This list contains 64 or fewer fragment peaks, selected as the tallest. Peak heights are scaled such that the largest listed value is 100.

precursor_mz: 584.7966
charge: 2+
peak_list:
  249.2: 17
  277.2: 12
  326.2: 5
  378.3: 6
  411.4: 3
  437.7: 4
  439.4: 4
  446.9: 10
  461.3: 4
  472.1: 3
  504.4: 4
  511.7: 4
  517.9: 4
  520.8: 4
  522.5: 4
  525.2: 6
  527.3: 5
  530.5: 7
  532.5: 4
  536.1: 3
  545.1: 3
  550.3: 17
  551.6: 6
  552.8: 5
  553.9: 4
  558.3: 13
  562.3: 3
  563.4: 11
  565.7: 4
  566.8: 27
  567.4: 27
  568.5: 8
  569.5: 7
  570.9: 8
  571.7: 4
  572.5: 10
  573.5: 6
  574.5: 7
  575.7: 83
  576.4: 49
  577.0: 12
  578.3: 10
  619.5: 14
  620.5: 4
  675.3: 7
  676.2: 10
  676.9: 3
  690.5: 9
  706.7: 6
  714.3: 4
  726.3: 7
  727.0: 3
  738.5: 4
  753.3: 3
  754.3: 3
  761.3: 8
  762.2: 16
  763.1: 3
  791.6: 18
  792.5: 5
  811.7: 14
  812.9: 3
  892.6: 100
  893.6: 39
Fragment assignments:
mz,ion
249.2,a(2)
277.2,b(2)
378.3,b(3)
446.9,y(9)(2+)
461.3,b(4)-H2O
504.4,y(5)
532.5,b(5)-H2O
550.3,b(5)
575.7,precursor-H2O(2+)
619.5,y(6)
620.5,y(6) M+1
690.5,y(7)
791.6,y(8)
792.5,y(8) M+1
892.6,y(9)
893.6,y(9) M+1
ID: YITTADGNSVK (confidence 0.99)
Modifications: none
Elemental formula: C50H81N13O19
Calculated monoisotopic mass: 1167.5772 Da
Explained intensity: 48%
Cleavages seen: 5 of 10
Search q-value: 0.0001
Precursor neutral mass: 1167.579 Da

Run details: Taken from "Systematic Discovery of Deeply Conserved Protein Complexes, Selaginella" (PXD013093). The material is from Selaginella moellendorffii. Recorded for this sample: run type: fraction series; material: green tissue; extract: native protein extract, size exclusion chromatography; fraction: SEC fraction 26. Protease used: trypsin. MS/MS acquired on Orbitrap Fusion Lumos. Expect fragment mass errors of up to 0.5 m/z.